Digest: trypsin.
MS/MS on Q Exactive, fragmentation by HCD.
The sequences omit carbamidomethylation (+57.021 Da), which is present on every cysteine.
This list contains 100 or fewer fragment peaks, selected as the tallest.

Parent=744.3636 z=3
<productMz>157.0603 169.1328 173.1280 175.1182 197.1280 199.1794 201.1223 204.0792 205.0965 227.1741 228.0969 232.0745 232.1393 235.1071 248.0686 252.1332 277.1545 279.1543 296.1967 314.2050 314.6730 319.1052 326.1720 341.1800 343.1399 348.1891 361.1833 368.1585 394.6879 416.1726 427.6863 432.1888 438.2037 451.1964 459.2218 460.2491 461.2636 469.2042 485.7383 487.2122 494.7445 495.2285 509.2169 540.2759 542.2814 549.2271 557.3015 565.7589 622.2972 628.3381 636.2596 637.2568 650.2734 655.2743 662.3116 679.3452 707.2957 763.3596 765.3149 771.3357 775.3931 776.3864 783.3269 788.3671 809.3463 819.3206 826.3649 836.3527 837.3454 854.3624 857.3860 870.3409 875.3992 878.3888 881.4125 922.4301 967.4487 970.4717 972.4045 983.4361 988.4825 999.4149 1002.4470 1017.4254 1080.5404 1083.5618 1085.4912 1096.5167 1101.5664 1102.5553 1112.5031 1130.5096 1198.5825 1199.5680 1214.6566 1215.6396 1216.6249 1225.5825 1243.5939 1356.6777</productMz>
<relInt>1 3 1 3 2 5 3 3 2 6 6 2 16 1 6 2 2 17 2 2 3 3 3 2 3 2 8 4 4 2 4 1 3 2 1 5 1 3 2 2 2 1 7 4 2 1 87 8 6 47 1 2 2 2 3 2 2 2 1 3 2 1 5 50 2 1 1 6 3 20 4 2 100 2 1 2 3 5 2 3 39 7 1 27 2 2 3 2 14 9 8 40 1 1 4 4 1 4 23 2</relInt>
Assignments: 175.1182 is y1 +R, 232.1393 is y2 +G, 361.1833 is y3 +E, 460.2491 is y4 +V, 557.3015 is y5 +P, 279.1543 is y5++, 628.3381 is y6 +A, 314.6730 is y6++, 788.3671 is y7 +C, 394.6879 is y7++, 875.3992 is y8 +S, 438.2037 is y8++, 988.4825 is y9 +L, 494.7445 is y9++, 1101.5664 is y10 +L, 1214.6566 is y11 +L, 205.0965 is b2 +FG, 368.1585 is b3 +Y, 469.2042 is b4 +T, 655.2743 is b6 +GE, 783.3269 is b7 +Q, 854.3624 is b8 +A, 1017.4254 is b9 +Y, 1130.5096 is b10 +L, 1243.5939 is b11 +L, 1356.6777 is b12 +L, 540.2759 is y5-NH3, 771.3357 is y7-NH3, 857.3860 is y8-H2O, 970.4717 is y9-H2O, 485.7383 is y9-H2O++, 1083.5618 is y10-H2O, 542.2814 is y10-H2O++, 451.1964 is b4-H2O, 637.2568 is b6-H2O, 765.3149 is b7-H2O, 836.3527 is b8-H2O, 837.3454 is b8-NH3, 999.4149 is b9-H2O, 1112.5031 is b10-H2O, 1225.5825 is b11-H2O, 826.3649 is a8, 169.1328 is internal PV-CO, 173.1280 is internal LS-CO, 197.1280 is internal PV, 199.1794 is internal LL-CO, 201.1223 is internal LS, 204.0792 is internal CA-CO, 227.1741 is internal LL, 232.0745 is internal CA, 235.1071 is internal AY, 248.0686 is internal SC, 277.1545 is internal YL, 296.1967 is internal LLS-H2O, 314.2050 is internal LLS, 319.1052 is internal SCA, 326.1720 is internal PVE, 348.1891 is internal AYL, 416.1726 is internal TGEQ, 432.1888 is internal LSCA
First choice: FGYTGEQAYLLLSCAPVEGR
Confidence: secure
Calculated mass: 2230.0729 Da; Observed mass: 2230.069 Da; Stretches of unproven order: F1-G2, G5-E6